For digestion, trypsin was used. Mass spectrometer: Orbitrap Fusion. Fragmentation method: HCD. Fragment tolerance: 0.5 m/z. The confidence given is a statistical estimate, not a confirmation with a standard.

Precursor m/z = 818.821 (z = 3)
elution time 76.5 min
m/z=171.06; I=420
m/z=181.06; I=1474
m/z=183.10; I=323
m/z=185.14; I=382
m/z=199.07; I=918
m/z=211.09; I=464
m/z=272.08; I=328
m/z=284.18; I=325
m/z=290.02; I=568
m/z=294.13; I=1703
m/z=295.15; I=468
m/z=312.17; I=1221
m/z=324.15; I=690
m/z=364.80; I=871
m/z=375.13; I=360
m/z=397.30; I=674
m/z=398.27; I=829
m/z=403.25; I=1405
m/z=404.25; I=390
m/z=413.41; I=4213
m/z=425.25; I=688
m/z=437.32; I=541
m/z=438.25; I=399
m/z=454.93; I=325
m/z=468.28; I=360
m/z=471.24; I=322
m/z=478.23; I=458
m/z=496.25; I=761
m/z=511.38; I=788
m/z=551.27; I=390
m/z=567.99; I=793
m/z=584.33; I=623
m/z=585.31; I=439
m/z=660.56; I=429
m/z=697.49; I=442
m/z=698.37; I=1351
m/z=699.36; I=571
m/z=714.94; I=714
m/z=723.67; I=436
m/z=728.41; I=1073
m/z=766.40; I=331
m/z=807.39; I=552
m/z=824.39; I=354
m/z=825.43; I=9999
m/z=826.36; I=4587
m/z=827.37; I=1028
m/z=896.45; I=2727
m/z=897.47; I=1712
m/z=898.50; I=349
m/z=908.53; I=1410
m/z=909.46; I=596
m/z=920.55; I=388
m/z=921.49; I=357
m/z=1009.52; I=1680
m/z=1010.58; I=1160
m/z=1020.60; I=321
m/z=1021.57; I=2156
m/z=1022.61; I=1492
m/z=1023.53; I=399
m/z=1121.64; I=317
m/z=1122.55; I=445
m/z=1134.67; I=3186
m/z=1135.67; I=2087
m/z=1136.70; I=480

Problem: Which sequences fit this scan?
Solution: K[+8.0142]SDVIFPILIPTLLAPPIDAFR[+10.0083] 99%

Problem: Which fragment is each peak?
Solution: {"185.14": "y1", "364.80": "y6++", "398.27": "b7++", "403.25": "y3", "404.25": "y3 M+1", "413.41": "y7++", "511.38": "b9++", "551.27": "b5", "698.37": "b6", "699.36": "b6 M+1", "723.67": "b13++", "728.41": "y6", "807.39": "y7-H2O", "825.43": "y7", "826.36": "y7 M+1", "896.45": "y8", "897.47": "y8 M+1", "908.53": "b8", "909.46": "b8 M+1", "1009.52": "y9", "1010.58": "y9 M+1", "1021.57": "b9", "1022.61": "b9 M+1", "1122.55": "y10", "1134.67": "b10"}

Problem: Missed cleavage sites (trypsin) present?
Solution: It has none.

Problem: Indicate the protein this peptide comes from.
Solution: eIF-2-alpha kinase activator GCN1 (GCN1, P33892), residues 2018 to 2039.